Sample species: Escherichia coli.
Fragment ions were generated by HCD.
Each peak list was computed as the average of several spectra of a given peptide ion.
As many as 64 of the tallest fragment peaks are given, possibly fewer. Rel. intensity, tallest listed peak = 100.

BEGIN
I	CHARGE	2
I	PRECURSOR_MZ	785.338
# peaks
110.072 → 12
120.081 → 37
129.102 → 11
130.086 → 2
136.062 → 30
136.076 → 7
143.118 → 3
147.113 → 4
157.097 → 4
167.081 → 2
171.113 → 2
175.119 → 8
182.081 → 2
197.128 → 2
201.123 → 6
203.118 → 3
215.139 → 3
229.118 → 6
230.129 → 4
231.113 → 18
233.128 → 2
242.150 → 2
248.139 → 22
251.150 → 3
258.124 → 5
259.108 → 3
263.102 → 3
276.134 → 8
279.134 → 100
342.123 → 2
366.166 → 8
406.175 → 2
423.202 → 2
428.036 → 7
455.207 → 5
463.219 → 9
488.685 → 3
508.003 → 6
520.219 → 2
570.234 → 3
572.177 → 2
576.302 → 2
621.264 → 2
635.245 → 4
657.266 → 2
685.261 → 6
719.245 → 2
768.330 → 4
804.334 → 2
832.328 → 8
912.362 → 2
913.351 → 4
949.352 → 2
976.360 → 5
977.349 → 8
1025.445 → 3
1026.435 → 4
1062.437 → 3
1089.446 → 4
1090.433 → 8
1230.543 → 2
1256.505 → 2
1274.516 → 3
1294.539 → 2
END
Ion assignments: 182.081 is y1, 279.134 is y2, 366.166 is y3, 463.219 is y4, 576.302 is y5, 1294.539 is y11, 276.134 is b2, 423.202 is b3, 1230.543 is y11-CH4SO, 258.124 is b2-H2O, 259.108 is b2-NH3, 406.175 is b3-NH3, 520.219 is b4-H2O, 635.245 is b5-H2O, 976.360 is b8-H2O, 977.349 is b8-NH3, 488.685 is b8-H2O++, 1089.446 is b9-H2O, 1090.433 is b9-NH3, 1274.516 is b11-NH3, 248.139 is a2, 251.150 is internal HL, 263.102 is internal FD, 342.123 is internal GM(+15.99)H, 455.207 is internal GM(+15.99)HL, 110.072 is H immonium, 120.081 is F immonium, 136.076 is Y immonium
First choice: QFFDDGM(+15.99)HLPSPY
Confidence in the match: 99%
Lower-ranked matches: none
Modified residues: oxidation on M7
Chemical formula: C72H96N16O22S
Theoretical neutral mass: 1568.6606 Da
Matched intensity: 61%
Protein's organism: Escherichia coli
Residues the ladder does not order: Q1-F2, D4-H8